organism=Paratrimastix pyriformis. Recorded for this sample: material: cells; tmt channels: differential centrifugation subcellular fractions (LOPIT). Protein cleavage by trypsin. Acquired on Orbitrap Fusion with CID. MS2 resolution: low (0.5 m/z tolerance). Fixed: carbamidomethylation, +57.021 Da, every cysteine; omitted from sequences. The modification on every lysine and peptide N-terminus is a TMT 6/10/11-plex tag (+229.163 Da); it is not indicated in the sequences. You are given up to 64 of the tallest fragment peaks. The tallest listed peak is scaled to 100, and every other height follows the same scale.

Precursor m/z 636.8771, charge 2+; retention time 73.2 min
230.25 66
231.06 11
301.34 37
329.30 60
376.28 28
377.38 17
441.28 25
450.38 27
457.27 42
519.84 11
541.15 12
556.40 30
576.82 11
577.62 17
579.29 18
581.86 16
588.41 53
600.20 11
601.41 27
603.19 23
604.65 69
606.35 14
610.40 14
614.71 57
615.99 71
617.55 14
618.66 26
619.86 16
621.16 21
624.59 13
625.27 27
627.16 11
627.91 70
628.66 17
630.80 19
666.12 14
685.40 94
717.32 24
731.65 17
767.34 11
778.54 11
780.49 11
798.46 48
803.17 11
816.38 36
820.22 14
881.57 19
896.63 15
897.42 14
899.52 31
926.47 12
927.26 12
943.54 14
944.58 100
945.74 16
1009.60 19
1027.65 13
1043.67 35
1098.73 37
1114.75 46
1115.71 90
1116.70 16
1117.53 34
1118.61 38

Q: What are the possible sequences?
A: VQVELTQAR (confidence 0.99)

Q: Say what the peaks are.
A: a1 (301.34), b1 (329.30), b2 (457.27), b3 (556.40), y5 (588.41), prec-H2O++ (627.91), b4 (685.40), y6 (717.32), b5-H2O (780.49), b5 (798.46), y7 (816.38), b6-H2O (881.57), b6 (899.52), y8 (944.58), y8 isotope (945.74), b7-H2O (1009.60), b7 (1027.65), b8 (1098.73)

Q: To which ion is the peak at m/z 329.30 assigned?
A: The ion observed at m/z 329.30 is b1. It represents the first residue (V), charge 1+.

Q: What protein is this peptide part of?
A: Uncharacterized protein (PAPYR_6567, A0ABQ8UF55), residues 567 to 575.

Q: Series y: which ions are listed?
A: y5, y6, y7 and y8.

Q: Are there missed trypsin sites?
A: No site was missed.